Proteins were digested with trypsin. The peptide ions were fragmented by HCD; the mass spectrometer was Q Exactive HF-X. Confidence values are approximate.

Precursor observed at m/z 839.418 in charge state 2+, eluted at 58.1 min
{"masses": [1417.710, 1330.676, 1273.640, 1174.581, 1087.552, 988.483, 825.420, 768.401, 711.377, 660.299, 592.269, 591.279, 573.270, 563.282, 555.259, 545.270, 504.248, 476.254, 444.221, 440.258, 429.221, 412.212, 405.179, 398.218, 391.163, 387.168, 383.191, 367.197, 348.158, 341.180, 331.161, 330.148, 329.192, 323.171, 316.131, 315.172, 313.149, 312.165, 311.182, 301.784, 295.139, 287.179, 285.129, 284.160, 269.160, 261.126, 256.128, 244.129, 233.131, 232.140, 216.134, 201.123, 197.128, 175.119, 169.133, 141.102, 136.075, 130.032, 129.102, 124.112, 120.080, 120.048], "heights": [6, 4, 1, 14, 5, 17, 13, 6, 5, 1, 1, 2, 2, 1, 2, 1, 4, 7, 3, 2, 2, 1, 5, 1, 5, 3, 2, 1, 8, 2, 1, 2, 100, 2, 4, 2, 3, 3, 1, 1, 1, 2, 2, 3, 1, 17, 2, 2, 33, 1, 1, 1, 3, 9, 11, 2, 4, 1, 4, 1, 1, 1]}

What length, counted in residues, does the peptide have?
Its length is 17 residues.

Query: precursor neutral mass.
1676.821 Da = 2 × (m/z − 1.00728).

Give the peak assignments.
a1 = 120.048 | immonium Y = 136.075 | y1 = 175.119 | b2-CH4SO = 197.128 | int IS = 201.123 | y2 = 232.140 | a2 = 233.131 | int SGV = 244.129 | b2 = 261.126 | b3-CH4SO = 284.160 | y3-H2O = 311.182 | y3-NH3 = 312.165 | y3 = 329.192 | b3-H2O = 330.148 | int SGVS = 331.161 | b4-CH4SO = 341.180 | b3 = 348.158 | int PGLD = 383.191 | b4-H2O = 387.168 | b4 = 405.179 | y4 = 444.221 | a5 = 476.254 | b5 = 504.248 | a6 = 563.282 | b6-H2O = 573.270 | b6 = 591.279 | y7 = 711.377 | y8 = 768.401 | y9 = 825.420 | y10 = 988.483 | y11 = 1087.552 | y12 = 1174.581 | y13 = 1273.640 | y14 = 1330.676 | y15 = 1417.710

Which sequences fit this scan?
M[Oxidation]ISGVSVYGGPGLDPGR
Probability: 0.99

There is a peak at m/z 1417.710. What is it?
m/z 1417.710 represents y15, namely the last 15 residues (SGVSVYGGPGLDPGR), charge 1+.

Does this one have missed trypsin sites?
No missed sites.

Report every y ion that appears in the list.
y1, y2, y3, y4, y7, y8, y9, y10, y11, y12, y13, y14 and y15.